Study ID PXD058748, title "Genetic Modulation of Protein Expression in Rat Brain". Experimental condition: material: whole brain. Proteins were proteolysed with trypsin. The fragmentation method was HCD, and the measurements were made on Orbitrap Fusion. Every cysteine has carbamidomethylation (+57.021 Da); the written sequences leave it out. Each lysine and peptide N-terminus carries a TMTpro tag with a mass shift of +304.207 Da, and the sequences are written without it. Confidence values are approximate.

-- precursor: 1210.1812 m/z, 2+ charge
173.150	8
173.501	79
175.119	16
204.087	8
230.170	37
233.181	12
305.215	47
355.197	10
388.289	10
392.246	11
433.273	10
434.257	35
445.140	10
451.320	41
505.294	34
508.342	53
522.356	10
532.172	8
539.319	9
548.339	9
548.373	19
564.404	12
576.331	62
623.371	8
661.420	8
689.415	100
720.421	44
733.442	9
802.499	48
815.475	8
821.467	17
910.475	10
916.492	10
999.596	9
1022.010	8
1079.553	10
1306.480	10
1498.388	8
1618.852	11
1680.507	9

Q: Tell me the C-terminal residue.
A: That is lysine (K).

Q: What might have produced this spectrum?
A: EAALLPSGLALEETPDGK (confidence 99%)

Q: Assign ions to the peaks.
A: 451.320 (y1), 508.342 (y2), 623.371 (y3), 720.421 (y4), 821.467 (y5), 1079.553 (y7), 434.257 (b1), 505.294 (b2), 576.331 (b3), 689.415 (b4), 802.499 (b5), 548.339 (a3), 661.420 (a4), 355.197 (int(LPSG)), 539.319 (int(PSGLAL)), 305.215 (cleaved tag)

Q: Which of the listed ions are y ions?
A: y1, y2, y3, y4, y5 and y7.

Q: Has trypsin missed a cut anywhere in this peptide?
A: None.

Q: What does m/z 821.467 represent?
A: m/z: 821.467 | Ion: y5 | Description: the last 5 residues (TPDGK), charge 1+